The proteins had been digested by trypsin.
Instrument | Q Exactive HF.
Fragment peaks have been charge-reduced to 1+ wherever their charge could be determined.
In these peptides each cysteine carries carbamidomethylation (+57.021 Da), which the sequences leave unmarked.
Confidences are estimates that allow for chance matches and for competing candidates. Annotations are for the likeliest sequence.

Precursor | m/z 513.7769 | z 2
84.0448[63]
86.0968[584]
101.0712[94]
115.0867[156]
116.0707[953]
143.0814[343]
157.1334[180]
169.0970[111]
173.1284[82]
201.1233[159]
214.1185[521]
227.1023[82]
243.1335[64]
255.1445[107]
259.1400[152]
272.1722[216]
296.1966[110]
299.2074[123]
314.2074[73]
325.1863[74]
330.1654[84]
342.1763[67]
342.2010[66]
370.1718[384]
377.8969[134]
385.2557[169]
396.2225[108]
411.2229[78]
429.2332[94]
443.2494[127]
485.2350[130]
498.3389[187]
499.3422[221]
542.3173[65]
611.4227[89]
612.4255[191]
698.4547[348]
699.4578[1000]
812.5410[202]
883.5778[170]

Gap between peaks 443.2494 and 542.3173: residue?
gap=99.0679; residue=valine (V); residue mass=99.0684

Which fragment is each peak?
m/z 84.04: immonium E-H2O
m/z 86.10: immonium L/I
m/z 101.07: immonium Q
m/z 116.07: y1
m/z 173.13: a2
m/z 201.12: b2
m/z 227.10: y2-NH3
m/z 296.20: b3-H2O
m/z 314.21: b3
m/z 330.17: internal-SIE
m/z 342.20: internal-IEV
m/z 370.17: y4-H2O
m/z 429.23: internal-SIEV
m/z 443.25: b4
m/z 485.24: y5
m/z 542.32: b5

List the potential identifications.
LSIEVPSGQP
Conf.: 0.99

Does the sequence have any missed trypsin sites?
No site was missed.